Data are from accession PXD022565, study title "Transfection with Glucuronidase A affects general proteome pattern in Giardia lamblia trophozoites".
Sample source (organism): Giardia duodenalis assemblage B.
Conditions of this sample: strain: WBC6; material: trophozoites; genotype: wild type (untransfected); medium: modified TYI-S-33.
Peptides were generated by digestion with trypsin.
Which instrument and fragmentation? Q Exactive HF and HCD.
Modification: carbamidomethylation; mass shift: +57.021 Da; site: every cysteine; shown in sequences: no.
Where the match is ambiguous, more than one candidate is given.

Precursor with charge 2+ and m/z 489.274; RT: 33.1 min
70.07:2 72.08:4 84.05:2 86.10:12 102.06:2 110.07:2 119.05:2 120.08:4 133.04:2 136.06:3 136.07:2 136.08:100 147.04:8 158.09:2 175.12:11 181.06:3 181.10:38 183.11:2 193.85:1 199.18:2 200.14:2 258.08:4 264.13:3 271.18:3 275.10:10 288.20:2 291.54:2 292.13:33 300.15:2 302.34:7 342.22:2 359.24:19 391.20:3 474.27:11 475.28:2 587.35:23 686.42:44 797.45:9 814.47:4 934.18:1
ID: YQVLDAIR, 0.99
Elemental formula: C44H72N12O13
Calculated monoisotopic mass: 976.5342 Da
Matched intensity: 76%
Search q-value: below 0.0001
Labelled peaks: imm V (72.08), imm Q-NH3 (84.05), imm L/I (86.10), imm Y (136.08), y1-NH3 (158.09), y1 (175.12), a2 (264.13), y2-NH3 (271.18), b2-NH3 (275.10), y2 (288.20), b2 (292.13), y3-NH3 (342.22), y3 (359.24), b3 (391.20), y4 (474.27), y5 (587.35), y6 (686.42), y7-NH3 (797.45), y7 (814.47)